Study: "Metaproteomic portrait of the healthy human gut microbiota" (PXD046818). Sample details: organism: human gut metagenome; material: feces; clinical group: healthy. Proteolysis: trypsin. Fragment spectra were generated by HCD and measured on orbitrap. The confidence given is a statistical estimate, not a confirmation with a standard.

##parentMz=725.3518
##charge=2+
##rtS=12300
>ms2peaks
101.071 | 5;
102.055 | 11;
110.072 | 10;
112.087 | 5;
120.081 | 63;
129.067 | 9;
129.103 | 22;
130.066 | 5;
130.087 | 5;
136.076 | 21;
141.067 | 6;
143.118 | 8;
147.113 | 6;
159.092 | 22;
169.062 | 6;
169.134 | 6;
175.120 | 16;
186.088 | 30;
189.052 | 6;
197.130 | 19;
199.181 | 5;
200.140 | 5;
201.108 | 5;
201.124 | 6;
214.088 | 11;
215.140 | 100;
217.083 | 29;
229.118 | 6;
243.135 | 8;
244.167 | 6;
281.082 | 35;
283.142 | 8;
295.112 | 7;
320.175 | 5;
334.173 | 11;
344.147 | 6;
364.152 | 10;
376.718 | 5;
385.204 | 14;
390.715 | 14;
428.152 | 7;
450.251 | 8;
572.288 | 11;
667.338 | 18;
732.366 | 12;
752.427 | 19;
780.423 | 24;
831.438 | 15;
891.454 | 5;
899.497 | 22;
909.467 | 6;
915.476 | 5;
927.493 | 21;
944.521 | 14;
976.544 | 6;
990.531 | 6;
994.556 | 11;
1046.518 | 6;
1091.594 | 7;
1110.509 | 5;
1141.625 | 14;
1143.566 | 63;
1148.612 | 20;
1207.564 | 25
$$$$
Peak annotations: 215.140 a2, 1143.566 y10-CH4SO, 120.081 Imm-F, 281.082 y2, 217.083 y2-CH4SO, 1207.564 y10, 667.338 int PMRPGQ, 385.204 int PMR, 102.055 a1, 364.152 y3-CH4SO, 243.135 b2, 283.142 int PGQ, 428.152 y3, 909.467 b8, 1046.518 y9-CH4SO, 1110.509 y9, 101.071 Imm-Q, 112.087 Imm-R-NH3, 915.476 y8-CH4SO, 891.454 b8-H2O
Peptide candidates:
  EIPMRPGQLFM(ox)D [45%]
Observed mass: 1448.689 Da